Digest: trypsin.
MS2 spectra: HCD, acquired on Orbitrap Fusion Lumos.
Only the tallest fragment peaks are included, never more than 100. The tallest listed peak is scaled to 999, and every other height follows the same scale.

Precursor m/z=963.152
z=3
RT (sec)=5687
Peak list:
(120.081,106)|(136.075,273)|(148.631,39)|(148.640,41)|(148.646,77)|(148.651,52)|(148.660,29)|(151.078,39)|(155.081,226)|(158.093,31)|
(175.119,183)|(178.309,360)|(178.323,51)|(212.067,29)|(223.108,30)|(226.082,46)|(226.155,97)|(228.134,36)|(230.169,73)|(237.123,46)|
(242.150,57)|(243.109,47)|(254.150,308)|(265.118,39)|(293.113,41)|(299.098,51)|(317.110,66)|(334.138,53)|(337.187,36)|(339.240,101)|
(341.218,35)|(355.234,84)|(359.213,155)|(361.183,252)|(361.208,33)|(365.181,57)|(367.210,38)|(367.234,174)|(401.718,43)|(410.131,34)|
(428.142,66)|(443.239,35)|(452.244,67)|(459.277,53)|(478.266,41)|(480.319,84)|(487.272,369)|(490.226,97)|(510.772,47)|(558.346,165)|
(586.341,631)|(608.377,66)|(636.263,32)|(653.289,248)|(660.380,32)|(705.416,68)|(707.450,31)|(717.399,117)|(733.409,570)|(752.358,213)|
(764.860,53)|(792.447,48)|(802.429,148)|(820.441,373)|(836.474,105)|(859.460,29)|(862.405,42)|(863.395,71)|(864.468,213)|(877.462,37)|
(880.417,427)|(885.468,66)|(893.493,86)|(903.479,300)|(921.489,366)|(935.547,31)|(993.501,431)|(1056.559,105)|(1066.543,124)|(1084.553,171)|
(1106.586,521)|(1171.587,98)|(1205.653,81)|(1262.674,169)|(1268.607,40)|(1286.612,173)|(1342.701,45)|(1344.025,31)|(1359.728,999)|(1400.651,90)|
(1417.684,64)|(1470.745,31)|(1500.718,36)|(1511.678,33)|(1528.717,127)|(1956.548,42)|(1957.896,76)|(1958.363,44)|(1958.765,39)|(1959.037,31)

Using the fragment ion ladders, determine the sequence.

The precursor ion (m/z 963.152, charge 3+) has a neutral mass of 2886.434 Da.

For the y series, read from the C-terminus and start from water plus a proton (19.018):
y1 175.119: +156.101 = R
y? 361.183: +186.064 = a gap consistent with W, or A + D, or E + G
y? 490.226: +129.043 = E
y? 653.289: +163.063 = Y
y? 752.358: +99.069 = V
y? 880.417: +128.059 = Q
y? 993.501: +113.084 = L/I
y? 1106.586: +113.085 = L/I
y? 1205.653: +99.067 = V
y? 1262.674: +57.021 = G
y? 1359.728: +97.054 = P
Remaining mass between the last y ion and MH+: 1527.71 = a gap, not read here

With a proton (1.007) as the starting point, the b ladder from the N-terminus reads:
b1 359.213: +358.206 = E with the terminal +229.16
b2 487.272: +128.059 = Q
b3 586.341: +99.069 = V
b4 733.409: +147.068 = F
b5 820.441: +87.032 = S
b6 921.489: +101.048 = T
b7 1084.553: +163.064 = Y
b8 1171.587: +87.034 = S
b9 1286.612: +115.025 = D
b10 1400.651: +114.039 = N
b11 1528.717: +128.066 = Q

Partial sequence: (tmt)-EQVFSTYSDNQPGVLLQVYE[186.064 Da]R. L is written for L/I.

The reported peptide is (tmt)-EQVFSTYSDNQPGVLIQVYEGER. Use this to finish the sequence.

- GE: calculated 186.064, observed 186.064
The whole peptide comes to 2886.424 Da, against 2886.434 measured.

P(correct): 99%
Fragment assignments:
120.081 → imm(F)
136.075 → imm(Y)
155.081 → PG internal
158.093 → y1-NH3+
175.119 → y1+
228.134 → QV internal
230.169 → whole tag
237.123 → TY-CO internal
242.150 → IQ internal
243.109 → NQ internal
254.150 → PGV internal
265.118 → TY internal
293.113 → YE internal
299.098 → SDN-H2O internal
317.110 → SDN internal
341.218 → IQV internal
355.234 → LIQ internal
359.213 → b1+
361.183 → y3+
367.234 → PGVL internal
459.277 → a2+
480.319 → PGVLI internal
487.272 → b2+
490.226 → y4+
558.346 → a3+
586.341 → b3+
608.377 → PGVLIQ internal
636.263 → y5-NH3+
653.289 → y5+
705.416 → a4+
733.409 → b4+
752.358 → y6+
792.447 → a5+
802.429 → b5-H2O+
820.441 → b5+
862.405 → y7-H2O+
863.395 → y7-NH3+
880.417 → y7+
893.493 → a6+
903.479 → b6-H2O+
921.489 → b6+
993.501 → y8+
1056.559 → a7+
1066.543 → b7-H2O+
1084.553 → b7+
1106.586 → y9+
1171.587 → b8+
1205.653 → y10+
1262.674 → y11+
1268.607 → b9-H2O+
1286.612 → b9+
1342.701 → y12-NH3+
1359.728 → y12+
1400.651 → b10+
1500.718 → a11+
1511.678 → b11-NH3+
1528.717 → b11+